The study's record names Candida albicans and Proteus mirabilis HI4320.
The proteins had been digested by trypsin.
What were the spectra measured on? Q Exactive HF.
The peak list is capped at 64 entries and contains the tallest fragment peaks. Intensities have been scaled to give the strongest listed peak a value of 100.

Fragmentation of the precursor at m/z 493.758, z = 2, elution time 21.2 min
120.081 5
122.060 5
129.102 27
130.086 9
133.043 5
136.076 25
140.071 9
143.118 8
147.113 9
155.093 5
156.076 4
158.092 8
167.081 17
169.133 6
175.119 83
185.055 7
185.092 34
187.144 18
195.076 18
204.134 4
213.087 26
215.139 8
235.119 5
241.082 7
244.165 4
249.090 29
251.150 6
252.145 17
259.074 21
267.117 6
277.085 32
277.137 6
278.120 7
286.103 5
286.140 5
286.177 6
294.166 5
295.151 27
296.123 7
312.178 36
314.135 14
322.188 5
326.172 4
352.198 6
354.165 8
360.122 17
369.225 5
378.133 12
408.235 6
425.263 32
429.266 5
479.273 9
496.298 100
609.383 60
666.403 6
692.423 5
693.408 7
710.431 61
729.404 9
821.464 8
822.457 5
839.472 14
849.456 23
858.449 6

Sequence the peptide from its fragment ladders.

The precursor ion (m/z 493.758, charge 2+) has a neutral mass of 985.501 Da.

The y-ion series, read from the C-terminus, with a start of 19.018 (water plus a proton):
y1 175.119: +156.101 = R
y2 312.178: +137.059 = H
y3 425.263: +113.085 = L/I
y4 496.298: +71.035 = A
y5 609.383: +113.085 = L/I
y6 710.431: +101.048 = T
y7 839.472: +129.041 = E
Subtracting the last y ion from MH+: 147.04 = M(+15.99)

b ladder, read from the N-terminal end, beginning with a proton (1.007):
b2 277.085: +276.078 = a gap that may be E + M(+15.99) (this step gives no order)
b3 378.133: +101.048 = T

This spectrum was matched to M[+15.9949]ETIAIHR, which has a computed mass of 985.502 Da. The mass differences alone cannot distinguish L from I.

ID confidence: 99%
Marked peaks: y_1-NH3 158.092, y_1 175.119, int TI-CO 187.144, b_2-CH4SO 213.087, int TI 215.139, a_2 249.090, int IH 251.150, b_2-H2O 259.074, b_2 277.085, int TIA 286.177, y_2-H2O 294.166, y_2-NH3 295.151, y_2 312.178, b_3-CH4SO 314.135, int AIH 322.188, b_3-H2O 360.122, b_3 378.133, y_3-NH3 408.235, y_3 425.263, y_4-NH3 479.273, y_4 496.298, y_5 609.383, y_6-H2O 692.423, y_6-NH3 693.408, y_6 710.431, y_7-H2O 821.464, y_7 839.472